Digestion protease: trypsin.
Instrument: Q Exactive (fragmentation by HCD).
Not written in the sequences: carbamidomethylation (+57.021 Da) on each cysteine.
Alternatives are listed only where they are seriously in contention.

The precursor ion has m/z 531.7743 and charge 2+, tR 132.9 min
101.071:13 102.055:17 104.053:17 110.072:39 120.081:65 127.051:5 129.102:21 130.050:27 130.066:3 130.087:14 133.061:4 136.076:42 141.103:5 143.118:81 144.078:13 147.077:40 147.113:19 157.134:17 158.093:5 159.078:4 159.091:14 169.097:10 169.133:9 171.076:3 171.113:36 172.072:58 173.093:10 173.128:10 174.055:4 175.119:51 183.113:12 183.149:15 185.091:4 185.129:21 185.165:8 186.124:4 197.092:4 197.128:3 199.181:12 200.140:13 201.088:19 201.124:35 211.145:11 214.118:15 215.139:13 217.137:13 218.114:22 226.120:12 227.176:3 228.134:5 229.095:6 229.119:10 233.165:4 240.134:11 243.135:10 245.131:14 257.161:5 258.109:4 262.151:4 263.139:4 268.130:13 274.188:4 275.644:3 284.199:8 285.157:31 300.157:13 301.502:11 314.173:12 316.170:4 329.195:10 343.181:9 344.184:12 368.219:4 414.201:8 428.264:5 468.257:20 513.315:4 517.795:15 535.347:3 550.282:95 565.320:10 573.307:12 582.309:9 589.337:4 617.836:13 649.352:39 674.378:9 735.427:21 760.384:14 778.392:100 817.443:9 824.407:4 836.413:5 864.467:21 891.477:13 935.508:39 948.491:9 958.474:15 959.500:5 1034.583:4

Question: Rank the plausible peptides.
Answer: NGIEVPFMR
Confidence in the match: very high, 99%

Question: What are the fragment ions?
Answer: 102.06 = imm E | 104.05 = imm M | 120.08 = imm F | 144.08 = a2 | 158.09 = y1-NH3 | 172.07 = b2 | 175.12 = y1 | 257.16 = a3 | 268.13 = b3-NH3 | 275.64 = y4++ | 285.16 = b3 | 300.16 = internal-GIE | 414.20 = b4 | 550.28 = y4 | 649.35 = y5 | 760.38 = y6-H2O | 778.39 = y6 | 891.48 = y7 | 948.49 = y8

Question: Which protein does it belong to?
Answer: Phosphatidylinositol 4-kinase alpha (PI4KA, A0A8V0ZYM1, Gallus gallus), residues 1263 to 1271.

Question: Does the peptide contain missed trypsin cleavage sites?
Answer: The peptide contains none.

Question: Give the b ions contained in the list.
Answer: b2, b3 and b4.